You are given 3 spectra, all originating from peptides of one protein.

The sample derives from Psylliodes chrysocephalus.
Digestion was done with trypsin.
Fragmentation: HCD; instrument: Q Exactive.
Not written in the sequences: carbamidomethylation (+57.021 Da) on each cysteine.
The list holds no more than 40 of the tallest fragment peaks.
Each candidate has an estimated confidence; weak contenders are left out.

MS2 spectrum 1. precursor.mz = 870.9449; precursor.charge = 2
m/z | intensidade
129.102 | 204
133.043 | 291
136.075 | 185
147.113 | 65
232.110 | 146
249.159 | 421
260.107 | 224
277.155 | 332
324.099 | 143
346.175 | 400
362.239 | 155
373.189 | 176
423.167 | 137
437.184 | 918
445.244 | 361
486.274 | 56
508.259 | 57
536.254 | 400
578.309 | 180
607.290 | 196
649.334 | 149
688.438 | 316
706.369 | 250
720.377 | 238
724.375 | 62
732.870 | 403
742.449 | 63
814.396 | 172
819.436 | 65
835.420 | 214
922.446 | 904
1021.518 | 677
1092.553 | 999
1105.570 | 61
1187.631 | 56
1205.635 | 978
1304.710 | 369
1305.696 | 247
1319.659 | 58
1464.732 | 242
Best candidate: IYCVLAVSEQSESKK (high, 99%)
Peak labels:
  129.102 y_1-H2O
  133.043 immonium C(cam)
  136.075 immonium Y
  147.113 y_1
  232.110 internal CV-CO
  249.159 a_2
  260.107 internal CV
  277.155 b_2
  324.099 internal YC
  362.239 y_3
  373.189 internal CVL
  423.167 internal YCV
  437.184 b_3
  508.259 a_4
  536.254 b_4
  578.309 y_5
  649.334 b_5
  706.369 y_6
  720.377 b_6
  732.870 y_13 2+
  814.396 y_14 2+
  819.436 b_7
  835.420 y_7
  922.446 y_8
  1021.518 y_9
  1092.553 y_10
  1187.631 y_11-H2O
  1205.635 y_11
  1304.710 y_12
  1464.732 y_13

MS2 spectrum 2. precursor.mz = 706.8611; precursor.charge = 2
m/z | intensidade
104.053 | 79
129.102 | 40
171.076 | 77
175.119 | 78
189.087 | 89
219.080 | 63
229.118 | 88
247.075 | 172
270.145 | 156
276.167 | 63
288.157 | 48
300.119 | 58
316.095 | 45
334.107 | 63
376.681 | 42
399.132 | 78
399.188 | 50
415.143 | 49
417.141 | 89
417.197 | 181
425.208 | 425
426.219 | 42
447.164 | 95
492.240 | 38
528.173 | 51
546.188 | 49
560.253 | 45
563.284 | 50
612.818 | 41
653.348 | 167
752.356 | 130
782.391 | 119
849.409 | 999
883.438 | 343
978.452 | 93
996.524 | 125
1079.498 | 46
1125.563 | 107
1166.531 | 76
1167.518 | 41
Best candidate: STVEITEGGINHR (high, 99%)
Peak labels:
  171.076 b_2-H2O
  175.119 y_1
  189.087 b_2
  270.145 b_3-H2O
  288.157 b_3
  399.188 b_4-H2O
  417.197 b_4
  426.219 y_3
  563.284 y_10 2+
  612.818 y_11 2+
  653.348 y_6
  782.391 y_7
  883.438 y_8
  996.524 y_9
  1125.563 y_10
Likely interfering peptide: MDSTEPPYSETR/2 at m/z 706.80, with b_2 247.075, y_2 276.167, b_3 334.107, y_4 492.240, y_6 752.356, y_7 849.409, y_8 978.452, y_9 1079.498, y_10 1166.531

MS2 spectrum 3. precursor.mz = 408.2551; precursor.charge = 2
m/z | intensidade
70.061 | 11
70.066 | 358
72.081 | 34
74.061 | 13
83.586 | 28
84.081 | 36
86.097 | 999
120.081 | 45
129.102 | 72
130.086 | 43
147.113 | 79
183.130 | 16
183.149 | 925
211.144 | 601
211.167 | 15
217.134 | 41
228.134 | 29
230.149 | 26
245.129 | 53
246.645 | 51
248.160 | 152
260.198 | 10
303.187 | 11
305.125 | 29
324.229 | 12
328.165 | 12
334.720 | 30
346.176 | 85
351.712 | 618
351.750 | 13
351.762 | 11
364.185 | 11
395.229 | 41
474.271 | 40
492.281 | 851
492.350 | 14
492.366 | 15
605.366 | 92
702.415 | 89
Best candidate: LPIPFTK (high, 99%)
Peak labels:
  70.066 immonium P
  74.061 immonium T
  84.081 immonium K-NH3
  86.097 immonium L/I
  120.081 immonium F
  129.102 y_1-H2O
  130.086 y_1-NH3
  147.113 y_1
  183.149 a_2
  211.144 b_2
  217.134 internal PF-CO
  230.149 y_2-H2O
  245.129 internal PF
  246.645 y_4 2+
  248.160 y_2
  303.187 y_5 2+
  324.229 b_3
  328.165 internal PFT-H2O
  346.176 internal PFT
  351.712 y_6 2+
  395.229 y_3
  474.271 y_4-H2O
  492.281 y_4
  605.366 y_5
  702.415 y_6

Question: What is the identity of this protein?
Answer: Uncharacterized protein (PSYICH_LOCUS6262, A0A9P0GD61).

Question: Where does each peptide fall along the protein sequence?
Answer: LPIPFTK (55-61), IYCVLAVSEQSESKK (74-88), STVEITEGGINHR (89-101).

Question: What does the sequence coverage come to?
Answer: Out of 125 residues, 35; that is 28%.